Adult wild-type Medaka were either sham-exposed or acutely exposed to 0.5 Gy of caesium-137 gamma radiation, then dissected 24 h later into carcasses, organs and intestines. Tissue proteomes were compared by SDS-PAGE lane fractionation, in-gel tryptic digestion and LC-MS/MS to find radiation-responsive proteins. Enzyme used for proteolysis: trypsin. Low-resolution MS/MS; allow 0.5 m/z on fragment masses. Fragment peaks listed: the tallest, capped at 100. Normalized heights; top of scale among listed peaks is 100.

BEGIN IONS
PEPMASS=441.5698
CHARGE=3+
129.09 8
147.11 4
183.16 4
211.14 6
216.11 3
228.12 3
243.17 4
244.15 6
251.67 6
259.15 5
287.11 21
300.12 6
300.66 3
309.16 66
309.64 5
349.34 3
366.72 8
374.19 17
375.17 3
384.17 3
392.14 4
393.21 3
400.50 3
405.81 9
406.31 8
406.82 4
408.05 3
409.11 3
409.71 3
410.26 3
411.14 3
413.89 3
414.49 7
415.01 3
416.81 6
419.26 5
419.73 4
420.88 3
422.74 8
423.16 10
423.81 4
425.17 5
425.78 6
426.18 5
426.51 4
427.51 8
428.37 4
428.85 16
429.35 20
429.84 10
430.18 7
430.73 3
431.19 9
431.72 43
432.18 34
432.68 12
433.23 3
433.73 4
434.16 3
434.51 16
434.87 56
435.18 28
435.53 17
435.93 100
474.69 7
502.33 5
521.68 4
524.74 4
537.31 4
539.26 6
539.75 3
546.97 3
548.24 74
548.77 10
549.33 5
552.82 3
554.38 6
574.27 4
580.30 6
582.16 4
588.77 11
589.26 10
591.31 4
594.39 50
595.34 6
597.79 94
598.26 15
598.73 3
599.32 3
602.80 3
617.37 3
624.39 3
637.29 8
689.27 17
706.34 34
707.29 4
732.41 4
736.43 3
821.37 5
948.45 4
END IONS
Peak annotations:
147.11	y1+
374.19	y3+
502.33	y4+
617.37	y5+
309.16	y5++
732.41	y6+
366.72	y6++
431.19	y7++
948.45	y8+
548.24	y9++
597.79	y10++
228.12	b2+
591.31	b5+
706.34	b6+
821.37	b7+
129.09	y1-H2O+
287.11	b5-H2O++
689.27	b6-NH3+
588.77	b10++ or y10-H2O++
435.93	parent-H2O+++
707.29	b6+ M+1
Top candidate: KVFSEDDKVQK
Confidence: 99%
Molecular formula: C58H95N15O20; Precursor mass error: -0.2 ppm; Intensity explained: 44%; Bond coverage: 9 of 10; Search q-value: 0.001; Neutral mass: 1321.688 Da; Order not shown by the fragments: V9-Q10